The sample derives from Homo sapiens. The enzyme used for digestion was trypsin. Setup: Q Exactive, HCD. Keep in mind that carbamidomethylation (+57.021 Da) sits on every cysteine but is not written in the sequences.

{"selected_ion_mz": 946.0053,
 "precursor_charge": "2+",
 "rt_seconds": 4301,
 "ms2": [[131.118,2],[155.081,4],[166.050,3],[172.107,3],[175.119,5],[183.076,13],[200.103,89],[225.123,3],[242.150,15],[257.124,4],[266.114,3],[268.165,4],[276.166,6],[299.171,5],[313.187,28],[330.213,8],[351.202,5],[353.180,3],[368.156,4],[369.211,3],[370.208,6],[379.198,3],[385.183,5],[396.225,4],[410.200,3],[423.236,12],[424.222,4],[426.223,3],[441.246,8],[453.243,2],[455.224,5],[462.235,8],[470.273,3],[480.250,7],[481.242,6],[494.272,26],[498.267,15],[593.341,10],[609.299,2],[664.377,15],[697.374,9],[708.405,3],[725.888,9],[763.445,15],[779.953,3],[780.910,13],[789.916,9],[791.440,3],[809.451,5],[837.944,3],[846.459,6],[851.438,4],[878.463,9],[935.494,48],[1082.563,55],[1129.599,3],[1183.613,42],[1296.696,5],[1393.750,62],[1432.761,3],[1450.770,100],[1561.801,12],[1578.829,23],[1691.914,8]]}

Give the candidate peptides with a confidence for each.
AQIQGPLTFGDVAVAFTR
Reliability: 99%
Next best: none found

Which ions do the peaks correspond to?
y1 = 175.12 | y2 = 276.17 | y3 = 423.24 | y4 = 494.27 | y5 = 593.34 | y6 = 664.38 | y7 = 763.45 | y9 = 935.49 | y10 = 1082.56 | y11 = 1183.61 | y12 = 1296.70 | y13 = 1393.75 | y13²⁺ = 697.37 | y14 = 1450.77 | y14²⁺ = 725.89 | y15 = 1578.83 | y15²⁺ = 789.92 | y16 = 1691.91 | y16²⁺ = 846.46 | b2 = 200.10 | b3 = 313.19 | b4 = 441.25 | b5 = 498.27 | b7 = 708.41 | b8 = 809.45 | y14-H2O = 1432.76 | y15-NH3 = 1561.80 | y15-H2O²⁺ = 780.91 | y16-NH3²⁺ = 837.94 | b2-NH3 = 183.08 | b4-NH3 = 424.22 | b5-NH3 = 481.24 | b8-H2O = 791.44 | a2 = 172.11 | a5 = 470.27 | internal-GP = 155.08 | internal-QI = 242.15 | internal-GPL = 268.17 | internal-IQG = 299.17 | internal-GPLT = 369.21 | internal-QIQ = 370.21 | internal-IQGP = 396.23

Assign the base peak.
That peak, m/z 1450.770, is y14: the last 14 residues (GPLTFGDVAVAFTR), charge 1+.

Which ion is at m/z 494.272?
m/z 494.272 represents y4, namely the last 4 residues (AFTR), charge 1+.